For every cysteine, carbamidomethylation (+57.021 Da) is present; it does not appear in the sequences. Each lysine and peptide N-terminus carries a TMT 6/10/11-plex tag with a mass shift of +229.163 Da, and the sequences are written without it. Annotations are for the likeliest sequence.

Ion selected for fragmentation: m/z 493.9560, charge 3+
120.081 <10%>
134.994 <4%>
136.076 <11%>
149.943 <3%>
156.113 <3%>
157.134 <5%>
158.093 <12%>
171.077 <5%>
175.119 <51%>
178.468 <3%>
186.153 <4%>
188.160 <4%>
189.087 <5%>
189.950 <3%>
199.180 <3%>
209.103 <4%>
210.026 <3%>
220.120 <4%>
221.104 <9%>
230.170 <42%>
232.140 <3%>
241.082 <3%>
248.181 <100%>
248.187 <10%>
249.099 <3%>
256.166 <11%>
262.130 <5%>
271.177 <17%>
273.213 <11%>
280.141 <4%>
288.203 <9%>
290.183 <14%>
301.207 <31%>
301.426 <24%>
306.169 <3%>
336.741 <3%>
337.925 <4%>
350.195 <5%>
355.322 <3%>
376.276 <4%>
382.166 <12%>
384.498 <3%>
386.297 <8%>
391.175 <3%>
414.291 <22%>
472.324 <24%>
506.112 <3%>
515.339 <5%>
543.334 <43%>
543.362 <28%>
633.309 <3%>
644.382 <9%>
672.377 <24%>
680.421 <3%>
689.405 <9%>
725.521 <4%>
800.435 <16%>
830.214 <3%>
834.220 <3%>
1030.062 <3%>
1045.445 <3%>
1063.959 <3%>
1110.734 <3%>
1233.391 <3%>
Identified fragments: y1 = 175.119 | y2 = 288.203 | y4 = 472.324 | y5 = 543.362 | y6 = 680.421 | b1 = 301.207 | b2 = 414.291 | b3 = 543.334 | b4 = 672.377 | b5 = 800.435 | y1-NH3 = 158.093 | y2-NH3 = 271.177 | a1 = 273.213 | a2 = 386.297 | a3 = 515.339 | a4 = 644.382 | HA internal = 209.103 | AAL internal = 256.166 | HAA internal = 280.141 | whole tag = 230.170
Peptide candidates:
#1 AIEEQHAALLR (confidence 99%)
Calculated monoisotopic mass: 1478.8408 Da
Explained intensity: 54%
Bond coverage: 9 of 10
Organism: Mus musculus
Neutral mass: 1478.846 Da
Order taken from the database: A8-L9

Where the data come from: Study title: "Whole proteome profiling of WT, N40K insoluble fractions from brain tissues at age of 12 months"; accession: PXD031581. This one is from Mus musculus. Experimental condition: run type: fraction series; material: hippocampus; time: 12 months of age; extract: RIPA-insoluble fraction (8 M urea, 2% SDS); tmt mix: wild type and N40K transgenic; fraction: 35. Enzymatic digestion was performed using trypsin. Run on Q Exactive HF, fragmented with HCD.